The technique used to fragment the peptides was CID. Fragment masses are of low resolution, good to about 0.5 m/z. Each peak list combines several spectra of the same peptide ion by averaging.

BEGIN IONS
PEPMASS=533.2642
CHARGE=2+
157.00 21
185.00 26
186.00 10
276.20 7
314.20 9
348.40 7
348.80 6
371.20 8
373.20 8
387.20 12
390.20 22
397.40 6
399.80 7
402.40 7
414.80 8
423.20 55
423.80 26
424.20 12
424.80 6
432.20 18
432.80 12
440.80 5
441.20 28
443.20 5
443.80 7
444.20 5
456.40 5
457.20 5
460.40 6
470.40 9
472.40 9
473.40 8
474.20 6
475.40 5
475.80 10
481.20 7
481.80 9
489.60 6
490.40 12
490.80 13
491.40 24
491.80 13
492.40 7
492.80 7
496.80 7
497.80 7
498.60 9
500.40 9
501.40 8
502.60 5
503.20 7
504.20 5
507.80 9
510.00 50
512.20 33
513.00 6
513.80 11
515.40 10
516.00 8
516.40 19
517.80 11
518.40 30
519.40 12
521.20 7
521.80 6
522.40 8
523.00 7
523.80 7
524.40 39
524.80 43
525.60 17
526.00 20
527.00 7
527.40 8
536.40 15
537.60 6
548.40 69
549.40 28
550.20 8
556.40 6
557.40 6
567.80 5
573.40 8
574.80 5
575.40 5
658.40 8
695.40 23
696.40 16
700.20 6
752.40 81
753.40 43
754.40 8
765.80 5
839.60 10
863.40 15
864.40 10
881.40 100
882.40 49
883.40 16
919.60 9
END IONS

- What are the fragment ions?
  276.20  y2
390.20  y3
491.40  y4
548.40  y5
695.40  y6
752.40  y7
881.40  y8
185.00  b2
314.20  b3
371.20  b4
518.40  b5
575.40  b6
919.60  b9
373.20  y3-NH3
863.40  y8-H2O
658.40  b7-H2O
524.40  precursor-H2O^2
519.40  b5 M+1
549.40  y5 M+1
753.40  y7 M+1
864.40  y8-H2O M+1
882.40  y8 M+1

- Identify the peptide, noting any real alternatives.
  AIEGFGTNEK
Confidence in the match: confident, 99%

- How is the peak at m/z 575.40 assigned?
  The peak at m/z 575.40 is the ion b6, which here means the first 6 residues (AIEGFG), charge 1+.

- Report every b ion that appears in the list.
  b2, b3, b4, b5, b6 and b9.

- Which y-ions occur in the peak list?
  y2, y3, y4, y5, y6, y7 and y8.

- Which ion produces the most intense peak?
  That's y8 at m/z 881.40, in other words the last 8 residues (EGFGTNEK), charge 1+.